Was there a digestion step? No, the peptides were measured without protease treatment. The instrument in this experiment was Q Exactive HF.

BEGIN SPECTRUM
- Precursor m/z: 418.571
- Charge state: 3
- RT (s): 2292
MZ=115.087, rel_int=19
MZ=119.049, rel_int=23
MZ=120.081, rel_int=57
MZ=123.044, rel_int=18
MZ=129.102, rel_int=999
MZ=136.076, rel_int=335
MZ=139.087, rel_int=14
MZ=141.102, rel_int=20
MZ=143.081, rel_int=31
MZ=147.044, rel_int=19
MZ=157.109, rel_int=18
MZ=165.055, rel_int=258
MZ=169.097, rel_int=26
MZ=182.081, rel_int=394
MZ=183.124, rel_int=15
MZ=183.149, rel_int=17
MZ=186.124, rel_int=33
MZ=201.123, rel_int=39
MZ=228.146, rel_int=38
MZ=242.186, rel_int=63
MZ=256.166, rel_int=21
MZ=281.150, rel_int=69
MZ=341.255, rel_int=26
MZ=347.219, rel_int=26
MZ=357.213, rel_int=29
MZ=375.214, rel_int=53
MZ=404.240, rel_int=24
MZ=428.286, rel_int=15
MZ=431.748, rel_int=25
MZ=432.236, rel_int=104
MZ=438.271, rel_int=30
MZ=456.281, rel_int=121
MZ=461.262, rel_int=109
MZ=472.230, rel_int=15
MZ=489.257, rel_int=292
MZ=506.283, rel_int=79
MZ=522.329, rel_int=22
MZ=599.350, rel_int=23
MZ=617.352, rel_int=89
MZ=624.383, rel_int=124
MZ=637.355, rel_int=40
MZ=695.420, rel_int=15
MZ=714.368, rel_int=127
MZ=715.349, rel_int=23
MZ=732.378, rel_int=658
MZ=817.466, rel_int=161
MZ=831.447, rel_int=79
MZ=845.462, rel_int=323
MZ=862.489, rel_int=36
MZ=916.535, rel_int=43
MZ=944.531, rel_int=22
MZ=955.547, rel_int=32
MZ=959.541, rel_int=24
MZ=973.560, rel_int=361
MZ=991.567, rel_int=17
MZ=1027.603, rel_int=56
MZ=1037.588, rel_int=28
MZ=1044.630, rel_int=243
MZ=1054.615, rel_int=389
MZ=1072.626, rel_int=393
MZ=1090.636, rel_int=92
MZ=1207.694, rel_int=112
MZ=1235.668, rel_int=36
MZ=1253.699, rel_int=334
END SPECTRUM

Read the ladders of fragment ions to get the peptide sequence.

The precursor at m/z 418.571 with charge 3+ has a neutral mass of 1252.691 Da.

We read the y series from the C-terminus, starting from water plus a proton (19.018):
y1 182.081: +163.063 = Y
y2 281.150: +99.069 = V
y4 522.329: +241.179 = maybe K + L/I; order not shown
y5 637.355: +115.026 = D
Remaining mass between the last y ion and MH+: 616.34 = a gap of unknown composition

The b ions, taken from the N-terminus, build up from a proton (1.007):
b2 228.146: +227.139 = maybe A + R, or L/I + N, or Q + V; order not shown
b3 375.214: +147.068 = F
b4 432.236: +57.022 = G
b5 489.257: +57.021 = G
b6 617.352: +128.095 = K
b7 732.378: +115.026 = D
b8 845.462: +113.084 = L/I
b9 973.560: +128.098 = K
b10 1072.626: +99.066 = V
Whole peptide (MH+, less water) minus the last b ion: 163.06 = Y

So far the sequence reads [227.139 Da]FGGKDLKVY, with masses in place of the unread parts. I and L are not distinguished.

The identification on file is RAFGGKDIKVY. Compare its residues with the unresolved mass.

RA weighs 227.138, for the gap of 227.139.
The whole peptide comes to 1252.693 Da, against 1252.691 measured.

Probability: 0.99
Peak labels:
b7	732.38
y1	182.08
b10	1072.63
b10-H2O	1054.62
b9	973.56
Imm-Y	136.08
p	1253.70
b8	845.46
b5	489.26
a10	1044.63
a8	817.47
b7-H2O	714.37
internal-DIKV	456.28
a5	461.26
b4	432.24
b6	617.35
y2	281.15
internal-IK	242.19
Imm-F	120.08
b3	375.21
y5	637.36
b2	228.15
internal-GK	186.12
b9-H2O	955.55
internal-KDI	357.21
internal-IKV	341.26
a3	347.22
a4	404.24
b7-NH3	715.35
y4	522.33
b5-NH3	472.23